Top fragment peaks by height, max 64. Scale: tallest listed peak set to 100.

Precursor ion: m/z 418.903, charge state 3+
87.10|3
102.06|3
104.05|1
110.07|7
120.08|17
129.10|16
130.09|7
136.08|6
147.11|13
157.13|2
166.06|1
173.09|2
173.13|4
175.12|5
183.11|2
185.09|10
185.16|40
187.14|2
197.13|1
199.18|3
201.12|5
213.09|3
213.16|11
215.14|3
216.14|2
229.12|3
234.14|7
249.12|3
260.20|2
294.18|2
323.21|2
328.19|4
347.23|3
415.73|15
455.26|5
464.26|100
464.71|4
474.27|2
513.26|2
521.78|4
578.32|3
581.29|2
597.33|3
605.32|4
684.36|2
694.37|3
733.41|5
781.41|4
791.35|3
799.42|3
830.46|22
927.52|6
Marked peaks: y1+ +K (147.11), y2+ +I (260.20), y8+ (927.52), y8++ (464.26), y9++ +D (521.78), y10++ +L (578.32), b2+ +VL (213.16), b3+ +D (328.19), y1-H2O+ (129.10), y1-NH3+ (130.09), y8-H2O++ (455.26), y9-NH3++ (513.26), a2+ (185.16), int(LD-CO) (201.12), int(LD) (229.12), immonium E (102.06)
Matches: {"VLDNDIPEVIK": 0.95}
Modifications: none | Share of listed intensity explained: 58% | Backbone bonds with an ion: 5 of 10 | Protein's organism: Giardia intestinalis | Observed mass: 1253.687 Da | Order not shown by the fragments: N4-V9

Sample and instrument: The material is from Giardia lamblia ATCC 50803. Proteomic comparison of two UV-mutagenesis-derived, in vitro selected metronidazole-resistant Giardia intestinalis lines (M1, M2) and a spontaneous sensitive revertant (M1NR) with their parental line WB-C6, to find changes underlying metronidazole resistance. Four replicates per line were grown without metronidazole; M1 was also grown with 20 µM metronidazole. The protein sample was treated with trypsin for digestion. MS/MS on Q Exactive Plus, fragmentation by HCD.